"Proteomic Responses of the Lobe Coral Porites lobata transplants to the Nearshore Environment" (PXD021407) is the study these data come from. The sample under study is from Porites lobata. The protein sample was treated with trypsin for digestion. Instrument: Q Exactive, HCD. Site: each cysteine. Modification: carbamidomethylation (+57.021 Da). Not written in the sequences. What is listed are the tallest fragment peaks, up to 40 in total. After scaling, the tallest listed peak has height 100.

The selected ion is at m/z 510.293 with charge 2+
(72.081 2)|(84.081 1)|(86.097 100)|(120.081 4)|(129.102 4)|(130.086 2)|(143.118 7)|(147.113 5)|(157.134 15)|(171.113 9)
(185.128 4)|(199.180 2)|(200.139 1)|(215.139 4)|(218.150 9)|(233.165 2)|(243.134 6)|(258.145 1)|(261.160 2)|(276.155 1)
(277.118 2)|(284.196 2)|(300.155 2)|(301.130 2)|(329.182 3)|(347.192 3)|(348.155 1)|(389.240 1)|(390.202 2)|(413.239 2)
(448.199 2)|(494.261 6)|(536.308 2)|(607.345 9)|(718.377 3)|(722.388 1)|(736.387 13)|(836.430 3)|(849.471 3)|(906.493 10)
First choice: LGIELFEAK
ID confidence: confident, 99%
Backbone bonds with an ion: 8 of 8
Measured neutral mass: 1018.571 Da
Stretches of unproven order: none
Peaks accounted for: 84.081 [imm K-NH3], 86.097 [imm L/I], 120.081 [imm F], 129.102 [y1-H2O], 130.086 [y1-NH3], 143.118 [a2], 147.113 [y1], 171.113 [b2], 200.139 [y2-H2O], 215.139 [internal IE-CO], 218.150 [y2], 233.165 [internal LF-CO], 243.134 [internal IE], 261.160 [internal LF], 277.118 [internal FE], 284.196 [b3], 300.155 [internal GIE], 329.182 [y3-H2O], 347.192 [y3], 348.155 [internal FEA], 390.202 [internal ELF], 413.239 [b4], 494.261 [y4], 607.345 [y5], 718.377 [y6-H2O], 736.387 [y6], 849.471 [y7], 906.493 [y8]